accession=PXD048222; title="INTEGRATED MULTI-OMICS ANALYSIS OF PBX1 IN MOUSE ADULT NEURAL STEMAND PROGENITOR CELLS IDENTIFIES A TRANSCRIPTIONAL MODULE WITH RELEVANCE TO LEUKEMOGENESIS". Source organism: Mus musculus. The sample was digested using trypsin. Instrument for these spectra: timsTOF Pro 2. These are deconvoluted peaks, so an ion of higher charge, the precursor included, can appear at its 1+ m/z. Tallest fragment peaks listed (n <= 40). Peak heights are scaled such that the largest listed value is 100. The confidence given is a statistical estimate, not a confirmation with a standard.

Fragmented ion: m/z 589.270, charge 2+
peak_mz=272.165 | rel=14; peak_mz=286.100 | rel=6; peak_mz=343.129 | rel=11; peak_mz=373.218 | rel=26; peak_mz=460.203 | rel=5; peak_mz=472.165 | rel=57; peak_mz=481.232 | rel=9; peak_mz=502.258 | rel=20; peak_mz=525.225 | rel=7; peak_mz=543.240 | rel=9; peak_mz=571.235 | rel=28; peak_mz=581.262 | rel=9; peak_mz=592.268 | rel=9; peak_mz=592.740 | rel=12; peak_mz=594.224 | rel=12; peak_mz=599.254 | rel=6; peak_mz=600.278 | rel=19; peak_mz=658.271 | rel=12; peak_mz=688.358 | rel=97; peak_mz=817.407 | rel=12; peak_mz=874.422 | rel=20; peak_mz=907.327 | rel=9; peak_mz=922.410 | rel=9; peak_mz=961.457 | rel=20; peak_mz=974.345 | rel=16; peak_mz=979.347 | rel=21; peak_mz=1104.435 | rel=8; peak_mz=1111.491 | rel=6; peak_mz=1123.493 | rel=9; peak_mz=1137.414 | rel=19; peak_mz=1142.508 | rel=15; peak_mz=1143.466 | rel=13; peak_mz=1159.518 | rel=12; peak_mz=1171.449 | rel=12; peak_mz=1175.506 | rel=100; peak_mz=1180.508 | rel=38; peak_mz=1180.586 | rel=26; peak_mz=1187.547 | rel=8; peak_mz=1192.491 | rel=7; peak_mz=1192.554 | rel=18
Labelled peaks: 688.358 -> y6; 472.165 -> b5-H2O; 571.235 -> b6-H2O; 373.218 -> y3; 874.422 -> y8; 502.258 -> y4; 961.457 -> y9; 817.407 -> y7; 658.271 -> b7-H2O; 481.232 -> y9++; 286.100 -> b3-H2O
Top hit: ESSGEVSETPR [0.99]
Backbone bonds with an ion: 6 of 10 | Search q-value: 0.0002 | Source protein: Nuclear receptor coactivator 3 (Ncoa3, O09000) | Residues: 593-603 | Neutral mass: 1176.525 Da | Order not fixed by the main ion series: E1-S2, V6-S7, T9-R11